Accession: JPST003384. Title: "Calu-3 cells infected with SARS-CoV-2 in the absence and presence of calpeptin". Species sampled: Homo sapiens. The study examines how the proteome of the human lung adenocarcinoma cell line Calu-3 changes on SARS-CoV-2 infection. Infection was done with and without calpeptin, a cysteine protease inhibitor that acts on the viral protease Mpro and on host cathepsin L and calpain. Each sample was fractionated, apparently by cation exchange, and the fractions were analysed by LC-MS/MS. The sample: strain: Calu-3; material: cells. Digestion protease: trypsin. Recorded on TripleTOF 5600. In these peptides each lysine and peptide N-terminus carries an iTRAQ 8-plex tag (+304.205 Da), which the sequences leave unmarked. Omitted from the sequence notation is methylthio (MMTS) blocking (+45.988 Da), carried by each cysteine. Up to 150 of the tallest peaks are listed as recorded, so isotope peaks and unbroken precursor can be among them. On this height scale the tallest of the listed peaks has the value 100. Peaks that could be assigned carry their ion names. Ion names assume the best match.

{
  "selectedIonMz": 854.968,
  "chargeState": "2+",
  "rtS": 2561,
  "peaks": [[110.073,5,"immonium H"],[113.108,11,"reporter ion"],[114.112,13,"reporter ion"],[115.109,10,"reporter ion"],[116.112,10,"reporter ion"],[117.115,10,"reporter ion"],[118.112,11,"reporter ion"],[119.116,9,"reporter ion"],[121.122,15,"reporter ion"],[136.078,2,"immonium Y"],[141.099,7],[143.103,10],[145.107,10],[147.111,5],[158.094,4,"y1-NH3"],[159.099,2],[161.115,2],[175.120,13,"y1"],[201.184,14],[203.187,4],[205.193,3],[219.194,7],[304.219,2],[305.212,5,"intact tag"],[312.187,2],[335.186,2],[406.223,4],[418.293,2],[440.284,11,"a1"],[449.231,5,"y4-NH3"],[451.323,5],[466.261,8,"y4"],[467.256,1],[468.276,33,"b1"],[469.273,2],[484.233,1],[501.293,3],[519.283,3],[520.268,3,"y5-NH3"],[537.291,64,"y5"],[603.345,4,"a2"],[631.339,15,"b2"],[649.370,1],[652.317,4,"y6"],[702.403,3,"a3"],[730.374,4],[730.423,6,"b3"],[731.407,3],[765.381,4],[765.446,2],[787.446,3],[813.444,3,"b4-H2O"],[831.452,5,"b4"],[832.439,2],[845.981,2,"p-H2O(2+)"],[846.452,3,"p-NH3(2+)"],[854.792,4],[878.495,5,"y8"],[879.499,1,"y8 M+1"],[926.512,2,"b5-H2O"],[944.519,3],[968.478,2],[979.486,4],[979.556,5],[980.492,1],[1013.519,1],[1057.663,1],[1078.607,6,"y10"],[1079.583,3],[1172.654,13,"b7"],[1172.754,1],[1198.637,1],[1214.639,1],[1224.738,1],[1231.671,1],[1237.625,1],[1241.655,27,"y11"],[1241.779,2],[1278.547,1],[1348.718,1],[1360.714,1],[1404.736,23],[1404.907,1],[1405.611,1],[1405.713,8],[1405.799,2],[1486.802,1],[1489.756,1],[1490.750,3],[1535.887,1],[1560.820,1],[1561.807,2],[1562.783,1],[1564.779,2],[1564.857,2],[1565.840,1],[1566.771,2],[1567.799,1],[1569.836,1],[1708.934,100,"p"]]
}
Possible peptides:
* YYVTIIDAPGHR (0.99)
Mods: only the fixed ones; Share of listed intensity explained: 69%; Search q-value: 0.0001; Measured neutral mass: 1707.921 Da; Order not fixed by the main ion series: P9-H11